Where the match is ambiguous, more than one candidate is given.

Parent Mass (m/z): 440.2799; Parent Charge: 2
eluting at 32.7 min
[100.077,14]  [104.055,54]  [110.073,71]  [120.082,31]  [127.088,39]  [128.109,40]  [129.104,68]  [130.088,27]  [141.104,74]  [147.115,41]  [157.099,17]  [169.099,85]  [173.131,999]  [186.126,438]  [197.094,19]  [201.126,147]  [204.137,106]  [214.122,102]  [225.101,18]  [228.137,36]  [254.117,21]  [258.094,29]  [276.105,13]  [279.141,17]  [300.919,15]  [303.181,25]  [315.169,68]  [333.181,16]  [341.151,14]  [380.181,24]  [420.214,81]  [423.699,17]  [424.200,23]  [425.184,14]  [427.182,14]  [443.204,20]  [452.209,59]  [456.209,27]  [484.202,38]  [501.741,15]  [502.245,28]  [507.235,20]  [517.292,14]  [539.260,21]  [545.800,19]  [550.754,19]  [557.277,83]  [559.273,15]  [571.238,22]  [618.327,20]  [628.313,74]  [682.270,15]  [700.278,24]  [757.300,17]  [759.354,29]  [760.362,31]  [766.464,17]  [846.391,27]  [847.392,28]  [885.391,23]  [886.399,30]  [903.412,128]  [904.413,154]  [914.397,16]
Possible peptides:
1. LGGLGVVHK - 0.90
PTMs: none
Elemental formula: C40H70N12O10
Theoretical neutral mass: 878.5338 Da
Mass error: +13.0 ppm
Intensity explained: 7%
Bond coverage: 3 of 8
Matched peaks:
| m/z | ion |
|---|---|
| 110.073 | immonium H |
| 129.104 | y(1)-H2O |
| 130.088 | y(1)-NH3 |
| 147.115 | y(1) |
| 228.137 | b(3) |
| 766.464 | y(8) |

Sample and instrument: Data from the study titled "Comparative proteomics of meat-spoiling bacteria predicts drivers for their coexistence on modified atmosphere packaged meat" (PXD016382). Recorded for this sample: material: bacterial cells; medium: meat simulation medium; time: exponential growth phase. Digestion was done with trypsin. Acquisition: HCD on Q Exactive HF-X.